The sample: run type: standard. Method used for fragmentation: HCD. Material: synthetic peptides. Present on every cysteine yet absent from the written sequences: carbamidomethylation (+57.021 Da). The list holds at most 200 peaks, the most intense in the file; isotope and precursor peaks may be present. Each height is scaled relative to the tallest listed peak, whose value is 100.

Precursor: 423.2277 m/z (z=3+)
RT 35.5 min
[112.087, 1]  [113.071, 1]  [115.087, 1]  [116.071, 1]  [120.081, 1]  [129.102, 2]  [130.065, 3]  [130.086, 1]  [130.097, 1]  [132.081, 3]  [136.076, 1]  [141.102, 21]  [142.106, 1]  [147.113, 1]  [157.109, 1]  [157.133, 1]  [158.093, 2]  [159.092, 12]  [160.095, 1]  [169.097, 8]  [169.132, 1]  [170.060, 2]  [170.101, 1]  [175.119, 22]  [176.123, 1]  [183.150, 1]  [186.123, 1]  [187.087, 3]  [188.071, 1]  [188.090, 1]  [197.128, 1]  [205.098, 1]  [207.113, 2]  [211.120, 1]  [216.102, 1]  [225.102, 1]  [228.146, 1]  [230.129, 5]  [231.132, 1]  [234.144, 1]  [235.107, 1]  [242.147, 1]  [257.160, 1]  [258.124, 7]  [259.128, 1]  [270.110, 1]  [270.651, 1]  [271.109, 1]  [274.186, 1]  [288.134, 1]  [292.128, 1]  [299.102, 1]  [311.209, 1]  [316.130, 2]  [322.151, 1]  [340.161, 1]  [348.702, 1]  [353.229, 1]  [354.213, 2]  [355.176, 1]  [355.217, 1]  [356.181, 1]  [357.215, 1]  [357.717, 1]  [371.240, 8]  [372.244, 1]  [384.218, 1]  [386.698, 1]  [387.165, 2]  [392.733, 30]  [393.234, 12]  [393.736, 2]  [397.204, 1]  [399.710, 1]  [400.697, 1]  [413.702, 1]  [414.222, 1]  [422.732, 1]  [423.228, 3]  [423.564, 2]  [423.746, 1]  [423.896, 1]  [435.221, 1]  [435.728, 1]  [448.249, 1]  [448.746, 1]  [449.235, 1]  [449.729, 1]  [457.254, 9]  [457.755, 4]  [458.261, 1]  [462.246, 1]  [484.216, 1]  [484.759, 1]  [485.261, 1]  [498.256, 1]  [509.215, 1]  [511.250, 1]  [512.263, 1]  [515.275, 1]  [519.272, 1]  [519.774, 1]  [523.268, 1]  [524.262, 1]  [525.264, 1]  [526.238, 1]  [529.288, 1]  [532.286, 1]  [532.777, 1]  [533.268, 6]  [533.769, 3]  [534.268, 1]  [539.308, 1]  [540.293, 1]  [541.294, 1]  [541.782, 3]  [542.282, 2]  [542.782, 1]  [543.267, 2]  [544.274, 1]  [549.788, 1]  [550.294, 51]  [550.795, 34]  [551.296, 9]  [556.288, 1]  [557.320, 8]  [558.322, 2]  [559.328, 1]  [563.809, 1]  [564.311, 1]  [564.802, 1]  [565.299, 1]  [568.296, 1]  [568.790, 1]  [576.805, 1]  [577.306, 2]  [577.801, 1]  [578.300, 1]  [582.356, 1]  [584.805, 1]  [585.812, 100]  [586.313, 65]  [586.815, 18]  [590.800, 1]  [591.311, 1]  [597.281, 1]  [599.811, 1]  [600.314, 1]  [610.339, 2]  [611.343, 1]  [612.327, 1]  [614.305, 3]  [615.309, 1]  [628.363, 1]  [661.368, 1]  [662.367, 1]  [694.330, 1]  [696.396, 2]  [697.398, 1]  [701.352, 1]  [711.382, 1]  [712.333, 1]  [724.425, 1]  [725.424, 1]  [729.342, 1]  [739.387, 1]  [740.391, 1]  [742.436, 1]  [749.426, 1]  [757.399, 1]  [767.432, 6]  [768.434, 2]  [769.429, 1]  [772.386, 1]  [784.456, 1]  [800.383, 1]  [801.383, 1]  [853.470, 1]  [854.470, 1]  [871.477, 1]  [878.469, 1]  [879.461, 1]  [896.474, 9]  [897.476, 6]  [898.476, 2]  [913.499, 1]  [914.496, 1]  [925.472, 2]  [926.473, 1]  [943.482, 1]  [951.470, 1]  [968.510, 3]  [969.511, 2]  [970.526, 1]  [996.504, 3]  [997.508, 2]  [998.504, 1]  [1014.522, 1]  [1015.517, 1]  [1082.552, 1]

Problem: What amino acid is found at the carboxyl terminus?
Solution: R, that is, arginine.

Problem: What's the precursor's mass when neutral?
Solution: 1266.661 Da. Working: subtract the proton mass 1.00728 from the m/z, then multiply by 3.

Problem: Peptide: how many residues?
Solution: Residues: 10.

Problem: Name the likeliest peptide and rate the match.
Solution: PAWEARWPVR (confidence 99%)

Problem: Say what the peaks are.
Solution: immonium R-NH3 at 112.087; a2 at 141.102; a2 iso1 at 142.106; y1-H2O at 157.109; y1-NH3 at 158.093; immonium W at 159.092; immonium W iso1 at 160.095; b2 at 169.097; internal PV-CO at 169.132; b2 iso1 at 170.101; y1 at 175.119; y1 iso1 at 176.123; y3(2+) at 186.123; internal PV at 197.128; internal AR at 228.146; internal AW-CO at 230.129; internal AW-CO iso1 at 231.132; y2-NH3 at 257.160; internal AW at 258.124; internal AW iso1 at 259.128; y4-NH3(2+) at 270.651; y2 at 274.186; internal WE-CO at 288.134; internal WE at 316.130; y5-NH3(2+) at 348.702; y3-H2O at 353.229; y3-NH3 at 354.213; b3 at 355.176; y3-NH3 iso1 at 355.217; y5(2+) at 357.215; y5(2+) iso1 at 357.717; y3 at 371.240; y3 iso1 at 372.244; y6-NH3(2+) at 384.218; internal AWE at 387.165; y6(2+) at 392.733; y6(2+) iso1 at 393.234; y6(2+) iso2 at 393.736; internal ARW at 414.222; p(3+) at 423.228; p(3+) iso1 at 423.564; p(3+) iso2 at 423.896; y7-H2O(2+) at 448.249; y7(2+) at 457.254; y7(2+) iso1 at 457.755; b4 at 484.216; y4-H2O at 539.308; y4-NH3 at 540.293; y8-NH3(2+) at 541.782; y8-NH3(2+) iso1 at 542.282; y8-NH3(2+) iso2 at 542.782; internal WEAR at 543.267; internal WEAR iso1 at 544.274; y8(2+) at 550.294; y8(2+) iso1 at 550.795; y8(2+) iso2 at 551.296; y4 at 557.320; y4 iso1 at 558.322; y4 iso2 at 559.328; y9-H2O(2+) at 576.805; y9(2+) at 585.812; y9(2+) iso1 at 586.313; y9(2+) iso2 at 586.815; b6-NH3 at 694.330; y5-NH3 at 696.396; y5-NH3 iso1 at 697.398; y6-NH3 at 767.432; y6-NH3 iso1 at 768.434; y6 at 784.456; y7-NH3 at 896.474; y7-NH3 iso1 at 897.476; y7-NH3 iso2 at 898.476; y7 at 913.499; y7 iso1 at 914.496; y8-NH3 at 1082.552

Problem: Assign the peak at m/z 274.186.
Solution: The ion y2 accounts for m/z 274.186: the last 2 residues (VR), charge 1+.